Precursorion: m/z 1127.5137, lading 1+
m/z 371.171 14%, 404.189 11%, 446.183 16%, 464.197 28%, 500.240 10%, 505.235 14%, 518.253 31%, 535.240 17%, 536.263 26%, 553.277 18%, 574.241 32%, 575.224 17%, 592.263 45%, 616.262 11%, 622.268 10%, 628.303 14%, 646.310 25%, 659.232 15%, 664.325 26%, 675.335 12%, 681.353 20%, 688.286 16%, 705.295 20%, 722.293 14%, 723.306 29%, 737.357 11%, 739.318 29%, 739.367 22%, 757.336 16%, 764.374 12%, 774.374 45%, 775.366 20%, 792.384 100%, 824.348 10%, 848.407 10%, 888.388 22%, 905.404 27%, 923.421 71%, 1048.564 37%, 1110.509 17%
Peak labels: y3 = 464.197, y5 = 739.318, b5 = 536.263, b6 = 664.325, b7 = 792.384, b8 = 923.421, y3-H2O = 446.183, y4-H2O = 574.241, y4-NH3 = 575.224, y5-NH3 = 722.293, b5-H2O = 518.253, b6-H2O = 646.310, b7-H2O = 774.374, b7-NH3 = 775.366, b8-H2O = 905.404, internal FQQ = 404.189, internal TFQQ = 505.235
Candidate sequences:
  SLSTFQQMW (prob. 99%)
Mods: none | Elemental formula: C51H74N12O15S | Theoretical neutral mass: 1126.5117 Da | Explained intensity: 57% | Bonds covered: 5 of 8 | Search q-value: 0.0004 | Stretches of unproven order: S1-T4

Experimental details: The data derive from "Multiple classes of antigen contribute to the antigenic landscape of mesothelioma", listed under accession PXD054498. The analysed material came from Homo sapiens. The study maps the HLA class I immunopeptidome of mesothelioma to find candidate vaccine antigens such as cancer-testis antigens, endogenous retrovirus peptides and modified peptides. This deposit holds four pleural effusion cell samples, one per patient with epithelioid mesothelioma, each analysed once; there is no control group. The sample: material: pleural effusion cells; clinical group: epithelioid malignant pleural mesothelioma; extract: HLA class I peptides (W6/32 immunoprecipitation). Measurement was carried out with no protease digestion. Instrument of acquisition: Bruker Daltonics timsTOF series.